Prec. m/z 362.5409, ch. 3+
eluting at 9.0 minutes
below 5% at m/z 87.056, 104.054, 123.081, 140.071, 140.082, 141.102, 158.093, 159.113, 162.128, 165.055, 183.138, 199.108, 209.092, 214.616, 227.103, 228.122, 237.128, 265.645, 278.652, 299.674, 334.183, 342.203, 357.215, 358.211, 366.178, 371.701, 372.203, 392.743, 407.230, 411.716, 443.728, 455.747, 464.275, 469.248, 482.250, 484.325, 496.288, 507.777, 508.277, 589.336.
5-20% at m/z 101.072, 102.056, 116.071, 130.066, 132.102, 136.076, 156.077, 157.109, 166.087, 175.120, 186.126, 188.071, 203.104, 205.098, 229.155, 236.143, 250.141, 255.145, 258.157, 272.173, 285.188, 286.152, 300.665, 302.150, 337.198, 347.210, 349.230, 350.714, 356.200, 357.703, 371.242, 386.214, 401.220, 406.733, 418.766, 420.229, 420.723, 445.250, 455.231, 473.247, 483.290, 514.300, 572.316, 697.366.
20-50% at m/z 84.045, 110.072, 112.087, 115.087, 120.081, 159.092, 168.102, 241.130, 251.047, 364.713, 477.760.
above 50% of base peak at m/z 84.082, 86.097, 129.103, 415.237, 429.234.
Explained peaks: 84.045 -> E-H2O immonium, 86.097 -> L/I immonium, 101.072 -> Q immonium, 102.056 -> E immonium, 112.087 -> R-NH3 immonium, 132.102 -> y(1), 228.122 -> b(4)-H2O²⁺, 229.155 -> y(2), 237.128 -> b(4)²⁺, 241.130 -> b(2)-NH3, 258.157 -> b(2), 356.200 -> b(6)-NH3²⁺, 364.713 -> b(6)²⁺, 372.203 -> int. RQS, 386.214 -> b(3), 420.229 -> b(7)-H2O²⁺, 420.723 -> b(7)-NH3²⁺, 429.234 -> b(7)²⁺, 445.250 -> a(4), 469.248 -> b(8)-NH3²⁺, 473.247 -> b(4), 477.760 -> b(8)²⁺, 496.288 -> y(4)-H2O, 514.300 -> y(4), 572.316 -> b(5)
Top candidate: TRQSVREPL (99%)
Formula: C45H80N16O15 | Monoisotopic mass: 1084.5989 Da | Error: +1.8 ppm | Bonds covered: 7 of 8 | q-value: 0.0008 | Protein match: ATP synthase subunit alpha (atpA, A0A0K2G725) | Protein's organism: Nitrospira moscoviensis | Precursor neutral mass: 1084.601 Da

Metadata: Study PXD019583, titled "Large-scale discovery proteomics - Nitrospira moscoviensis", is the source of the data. This sample is of Nitrospira moscoviensis origin. Conditions of this sample: strain: M-1; genome: NZ_CP011801.1; material: cells; medium: NOB mineral salts medium with nitrite; setting: membrane bioreactor, steady state; extract: membrane protein fraction (DDM solubilised). For digestion, chymotrypsin was used. Tandem mass spectra were obtained on Q Exactive.